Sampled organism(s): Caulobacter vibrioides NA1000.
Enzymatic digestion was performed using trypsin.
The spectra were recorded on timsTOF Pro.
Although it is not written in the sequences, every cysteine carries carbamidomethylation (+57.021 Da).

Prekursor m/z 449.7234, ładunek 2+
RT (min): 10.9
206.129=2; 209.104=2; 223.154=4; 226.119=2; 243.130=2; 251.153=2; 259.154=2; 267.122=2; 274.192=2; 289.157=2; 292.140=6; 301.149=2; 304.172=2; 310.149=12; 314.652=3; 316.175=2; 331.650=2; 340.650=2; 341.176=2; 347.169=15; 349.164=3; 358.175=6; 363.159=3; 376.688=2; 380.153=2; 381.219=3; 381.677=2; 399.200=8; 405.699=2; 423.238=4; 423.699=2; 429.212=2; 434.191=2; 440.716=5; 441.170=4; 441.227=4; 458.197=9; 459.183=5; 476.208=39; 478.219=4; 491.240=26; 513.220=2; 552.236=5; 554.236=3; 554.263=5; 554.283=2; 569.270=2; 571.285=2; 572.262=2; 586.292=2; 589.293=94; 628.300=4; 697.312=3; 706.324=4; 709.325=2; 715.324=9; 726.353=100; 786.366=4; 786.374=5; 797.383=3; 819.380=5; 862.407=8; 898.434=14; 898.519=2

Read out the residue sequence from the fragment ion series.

The neutral mass calculated from the precursor m/z 449.7234 and charge 2+ is 897.432 Da.

Beginning at water plus a proton (19.018), read the y ions from the C-terminus:
y ion 347.169: +328.151 = a stretch that the mass alone does not identify
y ion 476.208: +129.039 = E
y ion 589.293: +113.085 = L/I
y ion 726.353: +137.060 = H
y ion 797.383: +71.030 = A
Gap from the last y ion to MH+: 101.06 = T

b ions: N-terminus first, starting mass one proton (1.007):
b ion 310.149: +309.142 = a stretch that the mass alone does not identify
b ion 423.238: +113.089 = L/I

Putting the steps together: TAHLE[gap 328.151]. This is not a full sequence. Each L may be isoleucine.

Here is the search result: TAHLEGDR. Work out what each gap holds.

328.151: GDR, 328.150 by calculation
Calculated mass 897.430 Da; observed 897.432 Da.

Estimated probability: 99%
Assigned peaks: 347.169 (y3); 476.208 (y4); 589.293 (y5); 726.353 (y6); 797.383 (y7); 399.200 (y7(2+)); 310.149 (b3); 423.238 (b4); 458.197 (y4-H2O); 459.183 (y4-NH3); 571.285 (y5-H2O); 572.262 (y5-NH3); 709.325 (y6-NH3); 292.140 (b3-H2O); 706.324 (b7-H2O); 440.716 (parent-H2O(2+)); 898.434 (parent); 209.104 (internal AH)